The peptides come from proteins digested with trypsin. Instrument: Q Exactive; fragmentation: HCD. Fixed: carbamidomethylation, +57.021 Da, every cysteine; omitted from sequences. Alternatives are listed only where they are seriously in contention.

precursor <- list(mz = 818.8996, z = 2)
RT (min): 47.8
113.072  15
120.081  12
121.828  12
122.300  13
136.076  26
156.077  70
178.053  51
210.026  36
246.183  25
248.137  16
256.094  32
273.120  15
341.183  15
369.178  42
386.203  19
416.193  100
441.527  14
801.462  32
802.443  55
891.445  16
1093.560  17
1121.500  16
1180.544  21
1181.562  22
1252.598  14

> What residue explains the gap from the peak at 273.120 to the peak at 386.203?
The interval measures 113.083 and matches leucine or isoleucine (L/I), residue mass 113.084.

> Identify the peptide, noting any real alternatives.
R(+0.98)DLASTTAYLQPYH
Confidence in the match: 90%
Alternative assignments: none

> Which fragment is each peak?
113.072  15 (unassigned)
120.081  12 (unassigned)
121.828  12 (unassigned)
122.300  13 (unassigned)
136.076  26 (imm. Y)
156.077  70 (y1)
178.053  51 (unassigned)
210.026  36 (unassigned)
246.183  25 (unassigned)
248.137  16 (unassigned)
256.094  32 (b2-NH3)
273.120  15 (b2)
341.183  15 (unassigned)
369.178  42 (b3-NH3)
386.203  19 (b3)
416.193  100 (y3)
441.527  14 (unassigned)
801.462  32 (unassigned)
802.443  55 (unassigned)
891.445  16 (y7)
1093.560  17 (b10)
1121.500  16 (unassigned)
1180.544  21 (unassigned)
1181.562  22 (unassigned)
1252.598  14 (unassigned)

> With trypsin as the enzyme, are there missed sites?
No missed cleavages.

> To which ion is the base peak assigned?
m/z 416.193 = y3; the last 3 residues (PYH), charge 1+.

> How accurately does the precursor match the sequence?
The theoretical m/z is 818.9019, which gives an error of -2.8 ppm.